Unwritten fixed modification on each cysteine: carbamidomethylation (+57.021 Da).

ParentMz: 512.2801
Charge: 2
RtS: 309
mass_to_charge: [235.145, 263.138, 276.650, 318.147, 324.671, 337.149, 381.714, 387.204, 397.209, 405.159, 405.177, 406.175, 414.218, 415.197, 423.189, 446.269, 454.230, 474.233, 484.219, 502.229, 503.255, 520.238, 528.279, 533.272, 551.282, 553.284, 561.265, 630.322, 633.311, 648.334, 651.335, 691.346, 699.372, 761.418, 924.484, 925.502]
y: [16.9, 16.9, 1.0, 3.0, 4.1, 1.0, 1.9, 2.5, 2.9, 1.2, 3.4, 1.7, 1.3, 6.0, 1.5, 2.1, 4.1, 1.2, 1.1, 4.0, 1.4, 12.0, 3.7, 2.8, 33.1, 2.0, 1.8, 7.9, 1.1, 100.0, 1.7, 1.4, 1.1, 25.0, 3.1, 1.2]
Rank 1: VYLPPGYSK (99%)
Modifications: none
Elemental formula: C50H74N10O13
Calculated monoisotopic mass: 1022.5437 Da
Error: +1.9 ppm
Share of listed intensity explained: 84%
Bond coverage: 6 of 8
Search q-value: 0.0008
Source protein: Endo-1,4-beta-xylanase Z (xynZ, P10478)
Position in protein: 69-77
Taxon: Acetivibrio thermocellus
Residues whose order the peaks leave open: Y7-K9
Ion assignments:
m/z 648.33: y6
m/z 551.28: y5
m/z 761.42: y7
m/z 235.15: a2
m/z 263.14: b2
m/z 630.32: y6-H2O
m/z 415.20: internal PPGY
m/z 324.67: y6^2
m/z 454.23: y4
m/z 502.23: internal PPGYS
m/z 405.18: internal PGYS
m/z 924.48: y8
m/z 318.15: internal PGY
m/z 397.21: y3
m/z 533.27: y5-H2O

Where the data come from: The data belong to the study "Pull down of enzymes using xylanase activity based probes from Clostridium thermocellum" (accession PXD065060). Sample from Acetivibrio thermocellus DSM 2360. Experimental condition: strain: DSM 2360; material: secretome; medium: MTC medium with cellobiose. The protein sample was treated with trypsin for digestion. Data were collected on timsTOF HT.